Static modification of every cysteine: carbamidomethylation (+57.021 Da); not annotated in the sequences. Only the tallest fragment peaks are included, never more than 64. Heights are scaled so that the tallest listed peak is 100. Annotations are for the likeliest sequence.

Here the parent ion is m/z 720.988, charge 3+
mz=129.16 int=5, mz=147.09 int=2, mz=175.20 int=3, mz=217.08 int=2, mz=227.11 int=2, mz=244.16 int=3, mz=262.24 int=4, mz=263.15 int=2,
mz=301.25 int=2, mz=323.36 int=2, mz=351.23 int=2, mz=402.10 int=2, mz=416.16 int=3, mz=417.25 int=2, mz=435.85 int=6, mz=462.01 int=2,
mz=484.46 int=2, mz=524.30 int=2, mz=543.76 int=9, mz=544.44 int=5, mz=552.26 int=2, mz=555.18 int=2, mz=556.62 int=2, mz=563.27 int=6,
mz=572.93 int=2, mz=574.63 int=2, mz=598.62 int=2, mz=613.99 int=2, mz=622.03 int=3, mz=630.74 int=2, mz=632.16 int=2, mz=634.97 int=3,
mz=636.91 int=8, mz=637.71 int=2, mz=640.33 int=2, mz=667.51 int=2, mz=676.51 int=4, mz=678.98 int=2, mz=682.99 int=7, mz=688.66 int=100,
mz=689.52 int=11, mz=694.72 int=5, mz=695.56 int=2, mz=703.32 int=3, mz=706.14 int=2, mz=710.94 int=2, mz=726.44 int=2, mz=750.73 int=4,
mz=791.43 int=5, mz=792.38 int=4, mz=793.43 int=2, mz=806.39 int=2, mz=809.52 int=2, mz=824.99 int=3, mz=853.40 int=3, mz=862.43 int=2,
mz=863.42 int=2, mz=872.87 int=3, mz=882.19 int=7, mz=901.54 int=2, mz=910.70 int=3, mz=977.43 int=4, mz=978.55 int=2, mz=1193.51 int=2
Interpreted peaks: 175.20 [y1 +R], 301.25 [b3 +SGR], 563.27 [b5 +FD], 676.51 [b6 +I], 791.43 [b7 +D], 862.43 [b8 +A], 977.43 [b9 +D], 1193.51 [b11 +SE], 910.70 [b17^2], 244.16 [y2-H3PO4], 416.16 [y4-H3PO4], 435.85 [y8-H3PO4^2], 543.76 [y10-H3PO4^2], 636.91 [y12-H3PO4^2], 882.19 [y16-H3PO4^2], 901.54 [b17-H2O^2], 688.66 [parent-H3PO4^3], 978.55 [b9+i]
Candidate sequences:
  SGRFDIDADSEANLRGDS(+79.97)R, probable
  SGRFDIDADS(+79.97)EANLRGDSR, unlikely
Positional isomers that this scan does not fully resolve.
Monoisotopic mass: 2159.9233 Da | Explained intensity: 58% | Backbone bonds with an ion: 9 of 18 | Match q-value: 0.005 | Source protein: Uncharacterized membrane protein TOS7 (TOS7, Q08157) | Taxon: Saccharomyces cerevisiae | Precursor neutral mass: 2159.942 Da | Residues whose order the peaks leave open: S1-R3, F4-D5, S10-E11, A12-D17

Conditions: The sample under study is from Saccharomyces cerevisiae. The digest was prepared with trypsin. Spectra from Orbitrap Fusion Lumos. Expect fragment mass errors of up to 0.5 m/z.